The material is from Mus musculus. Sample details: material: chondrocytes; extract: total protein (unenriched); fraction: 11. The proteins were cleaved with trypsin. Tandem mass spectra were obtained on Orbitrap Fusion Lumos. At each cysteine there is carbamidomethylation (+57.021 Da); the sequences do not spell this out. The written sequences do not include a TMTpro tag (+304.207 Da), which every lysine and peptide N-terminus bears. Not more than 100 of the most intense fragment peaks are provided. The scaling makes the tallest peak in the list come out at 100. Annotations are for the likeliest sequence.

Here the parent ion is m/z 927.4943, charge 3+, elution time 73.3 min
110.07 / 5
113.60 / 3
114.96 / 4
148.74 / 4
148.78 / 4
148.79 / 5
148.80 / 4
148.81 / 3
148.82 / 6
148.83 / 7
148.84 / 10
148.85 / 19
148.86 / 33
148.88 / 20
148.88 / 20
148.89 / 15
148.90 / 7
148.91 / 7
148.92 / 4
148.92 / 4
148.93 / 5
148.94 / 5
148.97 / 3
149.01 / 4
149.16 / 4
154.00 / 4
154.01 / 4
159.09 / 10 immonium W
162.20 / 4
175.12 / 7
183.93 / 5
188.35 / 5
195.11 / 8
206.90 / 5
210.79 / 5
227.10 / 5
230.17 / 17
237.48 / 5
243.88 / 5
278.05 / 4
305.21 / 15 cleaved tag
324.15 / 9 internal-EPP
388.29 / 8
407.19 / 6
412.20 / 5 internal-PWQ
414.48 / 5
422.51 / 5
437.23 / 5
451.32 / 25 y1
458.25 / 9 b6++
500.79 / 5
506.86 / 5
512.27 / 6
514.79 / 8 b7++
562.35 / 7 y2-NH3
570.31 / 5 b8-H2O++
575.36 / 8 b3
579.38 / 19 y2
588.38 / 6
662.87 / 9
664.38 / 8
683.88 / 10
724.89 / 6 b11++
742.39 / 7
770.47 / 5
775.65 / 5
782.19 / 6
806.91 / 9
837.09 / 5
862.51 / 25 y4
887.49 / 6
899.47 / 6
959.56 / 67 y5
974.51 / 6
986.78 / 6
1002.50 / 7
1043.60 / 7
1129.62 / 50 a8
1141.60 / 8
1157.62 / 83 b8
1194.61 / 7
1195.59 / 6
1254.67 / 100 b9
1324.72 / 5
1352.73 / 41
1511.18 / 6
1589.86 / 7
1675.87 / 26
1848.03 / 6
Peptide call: GGRPNEIEPPPPEM(+15.99)PPWQK, 0.99
Molecular formula: C113[13C]14H196N28[15N]4O35S; Matched intensity: 45%; Cleavages seen: 10 of 18; Neutral mass: 2779.461 Da; Order taken from the database: G1-R3, P4-E6, P12-M14, P16-W17